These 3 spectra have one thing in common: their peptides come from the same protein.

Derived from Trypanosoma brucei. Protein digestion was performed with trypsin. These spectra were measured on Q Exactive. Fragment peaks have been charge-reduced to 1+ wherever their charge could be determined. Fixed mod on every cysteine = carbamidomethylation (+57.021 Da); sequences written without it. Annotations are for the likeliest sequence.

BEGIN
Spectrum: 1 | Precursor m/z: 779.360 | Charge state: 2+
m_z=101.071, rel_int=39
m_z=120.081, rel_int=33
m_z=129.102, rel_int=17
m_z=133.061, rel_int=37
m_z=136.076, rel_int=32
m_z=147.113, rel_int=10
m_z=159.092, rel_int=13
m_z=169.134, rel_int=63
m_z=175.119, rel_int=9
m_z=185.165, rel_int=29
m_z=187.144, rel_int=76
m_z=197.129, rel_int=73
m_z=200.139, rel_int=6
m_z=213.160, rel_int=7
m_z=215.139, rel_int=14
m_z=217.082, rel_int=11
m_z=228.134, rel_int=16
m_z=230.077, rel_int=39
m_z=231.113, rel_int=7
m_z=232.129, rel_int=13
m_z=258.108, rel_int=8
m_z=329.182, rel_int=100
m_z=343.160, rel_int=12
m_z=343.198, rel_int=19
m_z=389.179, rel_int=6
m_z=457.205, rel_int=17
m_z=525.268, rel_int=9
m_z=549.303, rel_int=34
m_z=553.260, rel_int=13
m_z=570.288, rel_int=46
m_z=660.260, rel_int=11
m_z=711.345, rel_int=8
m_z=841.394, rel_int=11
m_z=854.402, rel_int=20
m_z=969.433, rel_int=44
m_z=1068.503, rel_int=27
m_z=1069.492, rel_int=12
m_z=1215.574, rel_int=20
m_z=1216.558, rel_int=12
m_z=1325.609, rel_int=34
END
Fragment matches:
y1: 133.06
y2: 232.13
y3: 329.18
y10: 1215.57
b2: 230.08
b3: 343.16
b4: 457.21
b5: 570.29
b5-NH3: 553.26
Q immonium: 101.07
W immonium: 159.09
Shortlist:
1. DNLNLWTDEQPVN - 99%

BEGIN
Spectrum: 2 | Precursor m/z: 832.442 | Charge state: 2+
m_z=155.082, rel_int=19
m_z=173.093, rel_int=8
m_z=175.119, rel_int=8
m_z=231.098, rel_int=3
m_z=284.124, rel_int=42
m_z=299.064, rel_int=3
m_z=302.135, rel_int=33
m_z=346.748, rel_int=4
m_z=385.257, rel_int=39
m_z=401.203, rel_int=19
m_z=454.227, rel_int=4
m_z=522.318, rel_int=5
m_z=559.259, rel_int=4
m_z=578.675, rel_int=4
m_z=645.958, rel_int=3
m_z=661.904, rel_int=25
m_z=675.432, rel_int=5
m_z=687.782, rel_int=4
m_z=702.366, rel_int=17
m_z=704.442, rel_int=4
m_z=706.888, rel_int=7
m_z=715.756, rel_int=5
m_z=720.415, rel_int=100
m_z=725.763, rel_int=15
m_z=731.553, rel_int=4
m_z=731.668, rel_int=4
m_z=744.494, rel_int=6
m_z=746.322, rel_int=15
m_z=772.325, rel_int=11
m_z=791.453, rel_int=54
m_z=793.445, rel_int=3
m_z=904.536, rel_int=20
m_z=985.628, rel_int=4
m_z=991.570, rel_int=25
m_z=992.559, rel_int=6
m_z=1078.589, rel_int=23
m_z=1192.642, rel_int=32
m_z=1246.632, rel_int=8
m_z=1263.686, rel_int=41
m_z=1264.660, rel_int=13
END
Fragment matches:
y1: 175.12
y3: 385.26
y4: 522.32
y6: 720.42
y7: 791.45
y8: 904.54
y9: 991.57
y11: 1192.64
y12: 1263.69
b2: 173.09
b3: 302.14
b4: 401.20
b2-H2O: 155.08
b3-H2O: 284.12
b5-H2O: 454.23
int TE: 231.10
Shortlist:
1. ATEVANSSLAPTHPIR - 99%

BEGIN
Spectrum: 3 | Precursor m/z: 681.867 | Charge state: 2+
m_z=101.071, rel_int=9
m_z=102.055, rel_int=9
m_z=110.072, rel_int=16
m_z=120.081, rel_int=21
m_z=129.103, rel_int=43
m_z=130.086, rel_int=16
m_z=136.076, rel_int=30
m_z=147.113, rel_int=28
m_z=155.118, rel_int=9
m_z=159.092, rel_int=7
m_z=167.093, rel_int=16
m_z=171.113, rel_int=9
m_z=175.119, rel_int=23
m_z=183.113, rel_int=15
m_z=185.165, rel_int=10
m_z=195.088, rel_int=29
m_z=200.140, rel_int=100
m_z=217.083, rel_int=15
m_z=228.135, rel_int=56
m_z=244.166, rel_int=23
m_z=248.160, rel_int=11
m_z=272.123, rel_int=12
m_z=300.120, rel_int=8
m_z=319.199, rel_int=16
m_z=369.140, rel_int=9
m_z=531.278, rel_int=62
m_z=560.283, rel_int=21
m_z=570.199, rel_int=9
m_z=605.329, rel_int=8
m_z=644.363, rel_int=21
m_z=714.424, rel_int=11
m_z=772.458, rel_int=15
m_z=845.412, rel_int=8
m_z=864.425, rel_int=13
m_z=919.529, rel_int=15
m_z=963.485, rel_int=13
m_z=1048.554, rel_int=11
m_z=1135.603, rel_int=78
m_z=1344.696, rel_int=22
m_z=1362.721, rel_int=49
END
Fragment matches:
y1: 147.11
y2: 248.16
y3: 319.20
y5: 531.28
y6: 644.36
y7: 772.46
y8: 919.53
y10: 1135.60
b2: 228.14
y1-H2O: 129.10
y1-NH3: 130.09
a2: 200.14
prec: 1362.72
int SE: 217.08
E immonium: 102.06
F immonium: 120.08
Shortlist:
1. NLSEFKLPDATK - 99%

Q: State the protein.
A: 14-3-3-like protein, putative (Tb11.01.1290, Q383X6).

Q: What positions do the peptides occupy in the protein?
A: NLSEFKLPDATK (21-32), ATEVANSSLAPTHPIR (179-194), DNLNLWTDEQPVN (250-262).

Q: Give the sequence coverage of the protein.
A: Of the 262 residues in the protein, the peptides cover 41, or 16%.